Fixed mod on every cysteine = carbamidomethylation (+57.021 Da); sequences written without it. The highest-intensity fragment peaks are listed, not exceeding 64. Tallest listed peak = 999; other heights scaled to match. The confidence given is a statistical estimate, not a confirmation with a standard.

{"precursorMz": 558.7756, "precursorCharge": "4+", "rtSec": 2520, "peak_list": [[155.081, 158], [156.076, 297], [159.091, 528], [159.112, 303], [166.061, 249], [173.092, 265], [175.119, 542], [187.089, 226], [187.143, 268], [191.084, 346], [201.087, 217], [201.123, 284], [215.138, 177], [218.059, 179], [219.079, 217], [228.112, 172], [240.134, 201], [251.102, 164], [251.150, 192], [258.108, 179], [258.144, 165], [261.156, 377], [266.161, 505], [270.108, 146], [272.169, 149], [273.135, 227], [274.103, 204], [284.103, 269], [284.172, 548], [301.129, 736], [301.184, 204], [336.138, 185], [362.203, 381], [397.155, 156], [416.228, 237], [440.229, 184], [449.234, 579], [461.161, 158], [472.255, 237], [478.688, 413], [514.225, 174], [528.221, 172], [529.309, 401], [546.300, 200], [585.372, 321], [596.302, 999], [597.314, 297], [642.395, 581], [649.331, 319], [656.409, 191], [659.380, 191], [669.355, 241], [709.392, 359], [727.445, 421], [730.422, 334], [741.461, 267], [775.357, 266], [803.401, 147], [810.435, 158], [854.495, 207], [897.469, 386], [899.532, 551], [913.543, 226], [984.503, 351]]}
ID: YHCTHEAGVHSVGLTWIHK
Conf.: very likely
PTMs: only the fixed ones
Molecular formula: C100H146N30O27S
Theoretical neutral mass: 2231.0694 Da
Share of listed intensity explained: 18%
From protein: Nuclear pore complex protein Nup88 (NUP88, Q99567)
Residues: 405-423
Observed mass: 2231.073 Da
Order not shown by the fragments: Y1-H2, T4-G8, H10-V12, G13-I17, H18-K19
Annotated peaks: {"159.091": "imm W", "266.161": "y2-H2O", "273.135": "a2", "284.172": "y2", "301.129": "b2", "461.161": "b3", "478.688": "b8^2", "528.221": "b9^2", "854.495": "y7"}
Further peaks fit a co-eluting peptide: MSSTIFSTGGK/2 at m/z 558.27, with b2 219.079, y3 261.156, y4 362.203, y5 449.234, y6 596.302, y7 709.392, y8 810.435, y9 897.469, y10 984.503

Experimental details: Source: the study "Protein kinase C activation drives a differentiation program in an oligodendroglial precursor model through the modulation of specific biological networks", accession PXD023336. The origin of the sample is Homo sapiens. Sample conditions: strain: MO3.13 oligodendroglial cell line; material: cells; treatment: untreated control; medium: DMEM high glucose with 10% FBS. Enzymatic digestion was performed using trypsin. Instrument: Q Exactive, HCD.